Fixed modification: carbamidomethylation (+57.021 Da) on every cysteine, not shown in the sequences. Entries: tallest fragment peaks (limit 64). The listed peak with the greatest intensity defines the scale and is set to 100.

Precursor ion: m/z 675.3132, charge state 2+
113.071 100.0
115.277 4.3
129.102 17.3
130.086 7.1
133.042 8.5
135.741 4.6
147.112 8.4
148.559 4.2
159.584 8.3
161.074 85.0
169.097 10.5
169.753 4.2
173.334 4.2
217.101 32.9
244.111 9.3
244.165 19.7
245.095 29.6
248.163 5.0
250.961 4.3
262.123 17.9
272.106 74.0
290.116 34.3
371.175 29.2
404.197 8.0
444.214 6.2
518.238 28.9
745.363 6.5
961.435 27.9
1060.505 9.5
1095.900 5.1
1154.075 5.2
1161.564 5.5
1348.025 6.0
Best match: MGTICSPNPSGTK [very likely]
Elemental formula: C54H92N16O20S2; Calculated monoisotopic mass: 1348.6115 Da; Precursor error: +0.2 ppm; Cleavages seen: 4 of 12; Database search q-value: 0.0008; Neutral mass: 1348.612 Da
Identified fragments:
- y1, 147.112
- y2, 248.163
- y10, 1060.505
- y11, 1161.564
- b3, 290.116
- y1-H2O, 129.102
- y1-NH3, 130.086
- b3-H2O, 272.106
- a2, 161.074
- a3, 262.123
- C(cam) immonium, 133.042

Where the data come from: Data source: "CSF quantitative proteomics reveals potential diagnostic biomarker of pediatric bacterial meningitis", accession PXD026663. The sample derives from Homo sapiens. Sample details: material: cerebrospinal fluid. The digestion used trypsin. Data were collected on Q Exactive. Multiply charged fragments may be listed at their singly charged m/z, since the data were charge-deconvoluted.